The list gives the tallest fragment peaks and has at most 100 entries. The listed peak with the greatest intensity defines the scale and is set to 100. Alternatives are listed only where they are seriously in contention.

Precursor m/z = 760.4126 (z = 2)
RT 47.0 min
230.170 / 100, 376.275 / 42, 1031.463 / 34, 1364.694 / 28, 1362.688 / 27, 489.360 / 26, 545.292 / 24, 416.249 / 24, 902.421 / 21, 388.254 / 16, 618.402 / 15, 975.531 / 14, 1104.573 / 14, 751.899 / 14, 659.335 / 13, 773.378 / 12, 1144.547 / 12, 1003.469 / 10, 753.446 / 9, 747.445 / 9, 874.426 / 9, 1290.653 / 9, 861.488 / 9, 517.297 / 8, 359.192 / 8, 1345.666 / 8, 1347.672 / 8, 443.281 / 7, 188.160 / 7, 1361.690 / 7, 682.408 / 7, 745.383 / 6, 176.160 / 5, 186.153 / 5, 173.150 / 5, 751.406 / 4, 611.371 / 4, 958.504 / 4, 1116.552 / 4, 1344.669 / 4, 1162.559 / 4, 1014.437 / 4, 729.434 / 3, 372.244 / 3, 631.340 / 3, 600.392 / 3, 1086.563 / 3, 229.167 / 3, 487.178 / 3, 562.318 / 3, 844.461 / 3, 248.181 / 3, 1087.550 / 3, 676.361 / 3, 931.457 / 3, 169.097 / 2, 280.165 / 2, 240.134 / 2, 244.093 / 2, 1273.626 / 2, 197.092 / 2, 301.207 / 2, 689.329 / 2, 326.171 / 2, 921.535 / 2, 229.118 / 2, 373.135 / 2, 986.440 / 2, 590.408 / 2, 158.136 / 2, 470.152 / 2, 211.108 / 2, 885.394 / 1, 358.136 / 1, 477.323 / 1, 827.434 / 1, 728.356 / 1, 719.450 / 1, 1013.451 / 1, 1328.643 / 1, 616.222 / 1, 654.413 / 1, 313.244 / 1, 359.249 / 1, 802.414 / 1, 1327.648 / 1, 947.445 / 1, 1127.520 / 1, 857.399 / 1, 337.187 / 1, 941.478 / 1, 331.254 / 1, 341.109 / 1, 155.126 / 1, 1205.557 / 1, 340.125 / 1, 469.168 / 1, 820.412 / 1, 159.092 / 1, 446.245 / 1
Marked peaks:
376.275 → y(1) +K(+229.16)
489.360 → y(2) +I
618.402 → y(3) +E
747.445 → y(4) +E
861.488 → y(5) +N
975.531 → y(6) +N
1104.573 → y(7) +E
416.249 → b(1) +(+229.16)-W
545.292 → b(2) +E
659.335 → b(3) +N
773.378 → b(4) +N
902.421 → b(5) +E
1031.463 → b(6) +E
1144.547 → b(7) +I
359.249 → y(1)-NH3
600.392 → y(3)-H2O
729.434 → y(4)-H2O
844.461 → y(5)-NH3
958.504 → y(6)-NH3
1086.563 → y(7)-H2O
1087.550 → y(7)-NH3
885.394 → b(5)-NH3
1013.451 → b(6)-H2O
1014.437 → b(6)-NH3
1127.520 → b(7)-NH3
388.254 → a(1)
517.297 → a(2)
631.340 → a(3)
745.383 → a(4)
874.426 → a(5)
1003.469 → a(6)
1116.552 → a(7)
751.406 → prec-H2O 2+
751.899 → prec-NH3 2+
244.093 → EN internal
340.125 → ENN-H2O internal
358.136 → ENN internal
373.135 → NEE internal
487.178 → ENNE internal
159.092 → W immonium
230.170 → whole tag
Best hit: (+229.16)-WENNEEIK(+229.16) (prob. 99%)
PTMs: a TMT 6/10/11-plex tag on the N-terminus and a TMT 6/10/11-plex tag on K8
Molecular formula: C62[13C]8H108N14[15N]2O21
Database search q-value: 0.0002
Neutral mass: 1518.811 Da

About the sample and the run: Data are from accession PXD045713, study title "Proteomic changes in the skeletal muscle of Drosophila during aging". Species: Drosophila melanogaster. Sample details: run type: fraction series; strain: w1118; material: thorax (skeletal muscle), male; mixed conditions: age 1 week and 8 weeks; fraction: 8. Cleaved with trypsin. Acquisition: HCD on Orbitrap Fusion.